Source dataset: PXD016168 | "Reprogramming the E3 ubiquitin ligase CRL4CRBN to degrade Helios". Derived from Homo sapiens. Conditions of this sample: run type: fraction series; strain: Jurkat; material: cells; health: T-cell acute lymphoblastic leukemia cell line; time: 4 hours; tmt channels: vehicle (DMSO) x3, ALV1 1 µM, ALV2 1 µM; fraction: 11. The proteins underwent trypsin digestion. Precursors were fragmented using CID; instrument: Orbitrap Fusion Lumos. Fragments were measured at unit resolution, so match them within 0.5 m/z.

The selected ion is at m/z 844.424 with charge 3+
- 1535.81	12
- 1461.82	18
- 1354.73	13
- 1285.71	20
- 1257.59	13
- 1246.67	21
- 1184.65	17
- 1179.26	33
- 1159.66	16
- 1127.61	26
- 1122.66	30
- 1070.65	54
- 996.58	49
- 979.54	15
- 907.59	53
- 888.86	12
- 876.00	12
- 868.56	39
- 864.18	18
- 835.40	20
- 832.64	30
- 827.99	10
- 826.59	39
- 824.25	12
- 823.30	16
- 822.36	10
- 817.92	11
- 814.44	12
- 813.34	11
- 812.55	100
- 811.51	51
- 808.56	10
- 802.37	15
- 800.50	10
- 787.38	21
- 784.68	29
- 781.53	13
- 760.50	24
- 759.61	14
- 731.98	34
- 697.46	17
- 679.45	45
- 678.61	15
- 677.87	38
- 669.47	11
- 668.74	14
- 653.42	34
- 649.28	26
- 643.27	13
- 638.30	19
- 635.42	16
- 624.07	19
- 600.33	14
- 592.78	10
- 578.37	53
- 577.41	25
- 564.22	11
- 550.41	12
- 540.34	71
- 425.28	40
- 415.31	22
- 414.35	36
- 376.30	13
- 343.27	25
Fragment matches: y3 +HIR 425.28, y4 +N(deam) 540.34, y5 +I 653.42, y6 +Q 781.53, y7 +S 868.56, y8 +Q 996.58, y9 +Y 1159.66, y10 +S 1246.67, y10²⁺ 624.07, y13 +GGT 1461.82, b1 +(tmt)-L 343.27, b4 +SVA 600.33, b5 +C(cam) 760.50, b6 +F 907.59, b7 +Y 1070.65, b8 +G 1127.61, b9 +G 1184.65, b10 +T 1285.71, b10²⁺ 643.27, b12 +SY 1535.81, b13²⁺ +Q 832.64, b14²⁺ +S 876.00, b18²⁺ 1122.66, b19²⁺ +I 1179.26, y5-H2O 635.42, y8-NH3 979.54, b11-H2O 1354.73, b11-H2O²⁺ 677.87, b12-H2O²⁺ 759.61
Possible identities:
1. (tmt)-LSVAC(cam)FYGGTSYQSQIN(deam)HIR 98%
Calculated monoisotopic mass: 2530.2477 Da; Explained intensity: 50%; Bond coverage: 17 of 19; From protein: ATP-dependent RNA helicase DDX50 (DDX50, Q9BQ39); Position in protein: 238-257; Protein's organism: Homo sapiens; Precursor neutral mass: 2530.250 Da; Residues the ladder does not order: S2-A4